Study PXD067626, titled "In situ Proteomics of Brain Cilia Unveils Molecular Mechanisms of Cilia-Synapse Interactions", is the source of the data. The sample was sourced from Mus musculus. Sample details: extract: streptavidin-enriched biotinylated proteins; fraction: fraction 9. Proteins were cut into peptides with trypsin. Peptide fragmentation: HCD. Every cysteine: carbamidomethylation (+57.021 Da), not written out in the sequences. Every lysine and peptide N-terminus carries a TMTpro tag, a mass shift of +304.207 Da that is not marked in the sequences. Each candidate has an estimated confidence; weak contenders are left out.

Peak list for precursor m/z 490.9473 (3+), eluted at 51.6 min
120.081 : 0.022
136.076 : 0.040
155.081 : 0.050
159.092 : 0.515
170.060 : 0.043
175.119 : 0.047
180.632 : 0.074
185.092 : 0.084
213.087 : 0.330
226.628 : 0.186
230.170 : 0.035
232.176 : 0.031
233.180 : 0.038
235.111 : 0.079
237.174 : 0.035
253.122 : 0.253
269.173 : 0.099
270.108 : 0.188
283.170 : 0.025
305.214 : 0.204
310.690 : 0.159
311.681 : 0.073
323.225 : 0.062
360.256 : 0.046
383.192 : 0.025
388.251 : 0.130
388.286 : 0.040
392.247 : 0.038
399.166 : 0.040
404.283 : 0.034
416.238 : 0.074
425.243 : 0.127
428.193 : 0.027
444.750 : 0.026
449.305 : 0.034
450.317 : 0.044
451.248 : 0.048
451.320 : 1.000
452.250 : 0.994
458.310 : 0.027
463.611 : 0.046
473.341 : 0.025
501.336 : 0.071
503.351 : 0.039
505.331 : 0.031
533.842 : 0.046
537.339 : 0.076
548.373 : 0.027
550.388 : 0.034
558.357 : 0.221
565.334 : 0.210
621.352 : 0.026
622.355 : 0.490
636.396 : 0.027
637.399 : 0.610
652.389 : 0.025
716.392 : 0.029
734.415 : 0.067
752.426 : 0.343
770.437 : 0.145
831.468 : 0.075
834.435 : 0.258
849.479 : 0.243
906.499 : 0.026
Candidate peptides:
  M[Oxidation]IGPDWK (0.99)
Modifications: oxidation on M1
Elemental formula: C55[13C]14H109N11[15N]4O17S
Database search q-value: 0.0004
Measured neutral mass: 1469.820 Da
Order not shown by the fragments: none
Fragment ions: 155.081 -> internal GP | 159.092 -> immonium W | 185.092 -> internal PD-28 | 213.087 -> internal PD | 270.108 -> internal GPD | 305.214 -> whole tag | 310.690 -> y2-17^2 | 383.192 -> internal IGPD | 399.166 -> internal PDW | 416.238 -> y4-18^2 | 425.243 -> y4^2 | 444.750 -> y5-18^2 | 451.320 -> y1 | 452.250 -> b1 | 501.336 -> b2-64 | 537.339 -> a2 | 558.357 -> b3-64 | 565.334 -> b2 | 622.355 -> b3 | 637.399 -> y2 | 734.415 -> y3-18 | 752.426 -> y3 | 770.437 -> b5-64 | 831.468 -> y4-18 | 834.435 -> b5 | 849.479 -> y4 | 906.499 -> y5